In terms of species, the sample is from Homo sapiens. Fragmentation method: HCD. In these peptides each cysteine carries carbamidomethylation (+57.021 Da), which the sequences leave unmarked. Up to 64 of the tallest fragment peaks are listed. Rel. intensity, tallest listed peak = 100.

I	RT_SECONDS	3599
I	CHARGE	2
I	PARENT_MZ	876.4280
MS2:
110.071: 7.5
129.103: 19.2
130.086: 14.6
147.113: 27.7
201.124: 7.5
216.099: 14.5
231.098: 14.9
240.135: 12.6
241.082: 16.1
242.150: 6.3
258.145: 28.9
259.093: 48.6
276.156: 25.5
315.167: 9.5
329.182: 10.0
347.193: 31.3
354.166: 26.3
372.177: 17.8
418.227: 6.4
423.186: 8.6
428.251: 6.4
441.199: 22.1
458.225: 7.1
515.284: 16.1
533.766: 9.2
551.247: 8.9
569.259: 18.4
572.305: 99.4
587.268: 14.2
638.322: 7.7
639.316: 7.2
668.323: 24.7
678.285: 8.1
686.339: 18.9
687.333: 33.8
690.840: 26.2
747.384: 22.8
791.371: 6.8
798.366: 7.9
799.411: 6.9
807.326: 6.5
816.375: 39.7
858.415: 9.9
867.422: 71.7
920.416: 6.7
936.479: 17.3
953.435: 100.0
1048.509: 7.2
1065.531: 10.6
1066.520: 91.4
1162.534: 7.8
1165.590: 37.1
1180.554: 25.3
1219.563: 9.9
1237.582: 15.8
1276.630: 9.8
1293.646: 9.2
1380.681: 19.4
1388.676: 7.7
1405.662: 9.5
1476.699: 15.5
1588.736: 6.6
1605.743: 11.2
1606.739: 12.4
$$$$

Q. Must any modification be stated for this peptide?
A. No modifications to list.

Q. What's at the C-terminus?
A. Lysine (K)

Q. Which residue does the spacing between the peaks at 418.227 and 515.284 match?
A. Difference 97.057, in line with proline (P) (residue mass 97.053).

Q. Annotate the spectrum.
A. 147.113 y1 +K | 276.156 y2 +E | 347.193 y3 +A | 418.227 y4 +A | 515.284 y5 +P | 572.305 y6 +G | 687.333 y7 +D | 816.375 y8 +E | 953.435 y9 +H | 1066.520 y10 +L | 533.766 y10(2+) | 1165.590 y11 +V | 1293.646 y12 +Q | 1380.681 y13 +S | 690.840 y13(2+) | 747.384 y14(2+) +L | 259.093 b2 +EE | 372.177 b3 +L | 587.268 b5 +SQ | 686.339 b6 +V | 936.479 b8 +LH | 1065.531 b9 +E | 1180.554 b10 +D | 1237.582 b11 +G | 1405.662 b13 +PA | 1476.699 b14 +A | 1605.743 b15 +E | 129.103 y1-18 | 130.086 y1-17 | 258.145 y2-18 | 329.182 y3-18 | 798.366 y8-18 | 1276.630 y12-17 | 638.322 y12-18(2+) | 241.082 b2-18 | 354.166 b3-18 | 441.199 b4-18 | 569.259 b5-18 | 668.323 b6-18 | 1162.534 b10-18 | 1219.563 b11-18 | 231.098 a2 | 867.422 prec-18(2+) | 201.124 internal-LS | 216.099 internal-SQ | 240.135 internal-PAA | 315.167 internal-SQV | 428.251 internal-LSQV | 458.225 internal-ELSQ | 110.071 immonium H | 1606.739 b15 M+1

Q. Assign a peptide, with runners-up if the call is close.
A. EELSQVLHEDGPAAEK, very strong, 99%

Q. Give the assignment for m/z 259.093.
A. m/z 259.093 = b2; the first 2 residues (EE), charge 1+.

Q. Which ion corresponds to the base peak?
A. The peak at m/z 953.435 is assigned to y9, which represents the last 9 residues (HEDGPAAEK), charge 1+.

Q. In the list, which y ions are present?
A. y1, y2, y3, y4, y5, y6, y7, y8, y9, y10, y11, y12, y13 and y14.

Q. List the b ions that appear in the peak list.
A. b2, b3, b5, b6, b8, b9, b10, b11, b13, b14 and b15.